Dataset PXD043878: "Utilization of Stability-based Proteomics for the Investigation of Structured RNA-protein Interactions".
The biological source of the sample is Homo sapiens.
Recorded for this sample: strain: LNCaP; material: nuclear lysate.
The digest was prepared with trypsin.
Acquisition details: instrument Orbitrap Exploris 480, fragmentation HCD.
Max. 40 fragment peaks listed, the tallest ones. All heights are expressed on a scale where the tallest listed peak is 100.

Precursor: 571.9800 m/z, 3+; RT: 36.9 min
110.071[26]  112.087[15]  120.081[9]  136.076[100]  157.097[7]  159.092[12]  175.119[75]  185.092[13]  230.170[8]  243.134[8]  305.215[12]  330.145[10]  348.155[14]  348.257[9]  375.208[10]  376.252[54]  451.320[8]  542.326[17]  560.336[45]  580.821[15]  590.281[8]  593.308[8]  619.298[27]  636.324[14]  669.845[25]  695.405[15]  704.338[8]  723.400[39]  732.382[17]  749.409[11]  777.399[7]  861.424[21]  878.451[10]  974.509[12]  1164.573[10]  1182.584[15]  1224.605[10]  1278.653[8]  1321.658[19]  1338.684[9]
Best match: [TMTpro]-APSYLEISSMRR, 99%
Modifications: a TMTpro tag on the N-terminus
Molecular formula: C68[13C]7H125N19[15N]2O22S
Error: -1.3 ppm
From protein: General transcription factor II-I (GTF2I, P78347)
Residues: 917-928
Taxon: Homo sapiens
Order not shown by the fragments: P2-S3, S8-R11
Peak assignments: 112.09: immonium R-NH3 | 136.08: immonium Y | 157.10: internal-PS-CO | 175.12: y1 | 185.09: internal-PS | 243.13: internal-LE | 305.22: whole tag | 330.15: internal-PSY-H2O | 348.16: internal-PSY | 348.26: a1 | 375.21: y6(2+) | 376.25: b1 | 542.33: b3-H2O | 560.34: b3 | 590.28: internal-PSYLE | 619.30: y5-NH3 | 636.32: y5 | 669.85: y11(2+) | 695.41: a4 | 723.40: b4 | 732.38: y6-NH3 | 749.41: y6 | 861.42: y7-NH3 | 878.45: y7 | 974.51: y8-NH3 | 1224.61: y10-NH3 | 1321.66: y11-NH3 | 1338.68: y11